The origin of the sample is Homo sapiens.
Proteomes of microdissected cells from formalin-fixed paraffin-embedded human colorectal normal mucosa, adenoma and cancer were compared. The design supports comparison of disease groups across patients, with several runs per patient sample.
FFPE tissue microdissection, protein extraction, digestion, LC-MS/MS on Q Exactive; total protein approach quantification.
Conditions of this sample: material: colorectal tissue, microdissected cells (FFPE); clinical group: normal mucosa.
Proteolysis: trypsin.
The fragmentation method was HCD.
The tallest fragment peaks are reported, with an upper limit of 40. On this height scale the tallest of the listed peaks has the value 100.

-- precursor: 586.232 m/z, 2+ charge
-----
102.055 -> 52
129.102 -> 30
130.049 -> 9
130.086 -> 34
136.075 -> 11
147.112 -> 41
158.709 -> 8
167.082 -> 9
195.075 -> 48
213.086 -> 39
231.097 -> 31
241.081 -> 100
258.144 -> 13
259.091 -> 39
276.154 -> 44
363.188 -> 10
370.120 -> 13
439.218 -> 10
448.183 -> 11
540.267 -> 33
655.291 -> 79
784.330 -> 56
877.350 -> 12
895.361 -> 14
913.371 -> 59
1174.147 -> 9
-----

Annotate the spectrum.
147.112 = y_1, 276.154 = y_2, 439.218 = y_3, 540.267 = y_4, 655.291 = y_5, 784.330 = y_6, 913.371 = y_7, 259.091 = b_2, 129.102 = y_1-18, 130.086 = y_1-17, 258.144 = y_2-18, 895.361 = y_7-18, 448.183 = y_7-18^2, 241.081 = b_2-18, 370.120 = b_3-18, 102.055 = a_1, 231.097 = a_2, 136.075 = imm Y

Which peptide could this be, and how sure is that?
EEEEDTYEK (very likely, 90%)

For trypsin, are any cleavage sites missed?
Zero missed sites.

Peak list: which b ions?
b2.

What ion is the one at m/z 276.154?
That peak, m/z 276.154, is y_2: the last 2 residues (EK), charge 1+.